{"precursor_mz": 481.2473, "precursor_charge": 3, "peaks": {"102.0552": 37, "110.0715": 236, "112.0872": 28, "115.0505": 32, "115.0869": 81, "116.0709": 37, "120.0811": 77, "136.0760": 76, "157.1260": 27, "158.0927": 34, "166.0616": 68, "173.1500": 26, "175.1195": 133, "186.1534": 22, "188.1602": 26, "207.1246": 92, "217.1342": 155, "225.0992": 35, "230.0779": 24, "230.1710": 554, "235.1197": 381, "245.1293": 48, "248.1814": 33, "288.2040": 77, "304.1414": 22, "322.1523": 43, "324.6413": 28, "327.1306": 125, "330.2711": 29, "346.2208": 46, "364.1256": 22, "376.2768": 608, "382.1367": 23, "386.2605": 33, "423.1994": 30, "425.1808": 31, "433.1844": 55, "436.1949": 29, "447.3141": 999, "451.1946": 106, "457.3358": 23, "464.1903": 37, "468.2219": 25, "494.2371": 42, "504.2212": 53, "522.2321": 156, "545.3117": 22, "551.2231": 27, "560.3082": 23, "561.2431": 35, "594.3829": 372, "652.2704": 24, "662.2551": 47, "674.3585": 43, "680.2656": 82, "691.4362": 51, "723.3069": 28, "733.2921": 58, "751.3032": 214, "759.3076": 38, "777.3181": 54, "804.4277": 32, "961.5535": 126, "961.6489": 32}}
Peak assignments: 447.3141 y2 | 376.2768 y1 | 230.1710 tag ion | 235.1197 int PH | 594.3829 y3 | 110.0715 imm. H | 751.3032 b8 | 522.2321 int PHSEA | 217.1342 int PF-CO | 327.1306 b4 | 451.1946 int PHSE | 207.1246 int PH-CO | 680.2656 b7 | 120.0811 imm. F | 733.2921 b8-H2O | 691.4362 y4 | 245.1293 int PF | 662.2551 b7-H2O | 346.2208 y4++ | 322.1523 int PHS | 464.1903 b5 | 102.0552 imm. E | 225.0992 int HS | 115.0505 b2 | 425.1808 int HSEA | 436.1949 a5 | 723.3069 a8 | 551.2231 b6 | 652.2704 a7 | 230.0779 b3 | 304.1414 int PHS-H2O
Best candidate: GGDPHSEAPFAK[+229.1629]
How sure: 99%
Mods: a TMT 6/10/11-plex tag on K12
Molecular formula: C61[13C]4H97N16[15N]O20
Mass error: +0.0 ppm
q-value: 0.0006
Protein: Nesprin-2 (SYNE2, Q8WXH0)
Organism: Homo sapiens

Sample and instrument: Derived from Homo sapiens. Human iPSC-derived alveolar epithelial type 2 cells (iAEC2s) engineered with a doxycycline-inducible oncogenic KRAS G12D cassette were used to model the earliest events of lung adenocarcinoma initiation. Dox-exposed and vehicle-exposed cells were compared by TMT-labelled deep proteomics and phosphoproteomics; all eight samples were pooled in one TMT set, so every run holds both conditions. The sample: strain: iPSC line with NKX2-1 GFP and SFTPC tdTomato reporters; material: iPSC-derived alveolar epithelial type 2 cells; genotype: doxycycline-inducible KRAS G12D in AAVS1; extract: whole proteome; tmt mix: doxycycline vs vehicle. Enzymatic digestion was performed using trypsin. MS/MS acquired on Q Exactive HF-X. Note that fragments of known charge are reported as if singly charged.